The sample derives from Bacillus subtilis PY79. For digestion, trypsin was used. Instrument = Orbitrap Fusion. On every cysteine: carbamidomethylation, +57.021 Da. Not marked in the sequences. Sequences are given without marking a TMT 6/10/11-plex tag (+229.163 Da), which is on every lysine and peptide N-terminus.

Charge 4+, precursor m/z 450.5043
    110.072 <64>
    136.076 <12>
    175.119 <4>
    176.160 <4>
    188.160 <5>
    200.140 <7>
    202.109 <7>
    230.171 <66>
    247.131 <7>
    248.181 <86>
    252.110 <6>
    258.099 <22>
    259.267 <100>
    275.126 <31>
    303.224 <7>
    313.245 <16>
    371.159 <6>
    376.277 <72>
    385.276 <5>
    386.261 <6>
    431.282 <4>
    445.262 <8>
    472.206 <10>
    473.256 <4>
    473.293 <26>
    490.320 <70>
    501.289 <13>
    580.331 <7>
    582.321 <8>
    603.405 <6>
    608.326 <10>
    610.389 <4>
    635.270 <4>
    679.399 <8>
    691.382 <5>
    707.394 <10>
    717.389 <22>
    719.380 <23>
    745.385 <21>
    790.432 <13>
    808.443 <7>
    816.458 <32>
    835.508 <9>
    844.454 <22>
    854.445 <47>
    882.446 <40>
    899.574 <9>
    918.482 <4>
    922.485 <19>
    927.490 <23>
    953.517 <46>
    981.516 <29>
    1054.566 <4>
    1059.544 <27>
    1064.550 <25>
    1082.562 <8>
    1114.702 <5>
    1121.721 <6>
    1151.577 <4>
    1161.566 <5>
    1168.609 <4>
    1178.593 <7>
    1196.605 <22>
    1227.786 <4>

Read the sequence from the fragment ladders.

For the precursor at m/z 450.5043 in charge state 4+, the neutral mass is 1797.988 Da.

y series (read from the C-terminus; start 19.018, water plus a proton):
y1 376.277: +357.259 = K(+229.16)
y2 490.320: +114.043 = N
y3 603.405: +113.085 = L/I
End of the y ladder to MH+: 1195.59 = residues not identified by this step

b series, reading in from the N-terminus, initial value a proton (1.007):
b 719.380: +718.373 = residues not identified by this step
b 882.446: +163.066 = Y
b 981.516: +99.070 = V
b 1082.562: +101.046 = T
b 1196.605: +114.043 = N
From the last b ion to the whole peptide (MH+ - H2O): 584.38 = residues not identified by this step

Putting the steps together: <gap 718.373>YVTNLNK. This is not a full sequence. Any L could be I.

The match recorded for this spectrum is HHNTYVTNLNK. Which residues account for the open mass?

The gap of 718.373 is [TMT6plex]-HHNT, calculated 718.371.
Whole peptide: calculated 1797.989 Da, measured 1797.988.

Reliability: near certain
Peaks accounted for: 110.072 imm(H), 136.076 imm(Y), 230.171 whole tag, 376.277 y1, 473.293 y2-NH3, 490.320 y2, 603.405 y3, 691.382 a4, 719.380 b4, 854.445 a5, 882.446 b5, 953.517 a6, 981.516 b6, 1054.566 a7, 1064.550 b7-H2O, 1082.562 b7, 1168.609 a8, 1178.593 b8-H2O, 1196.605 b8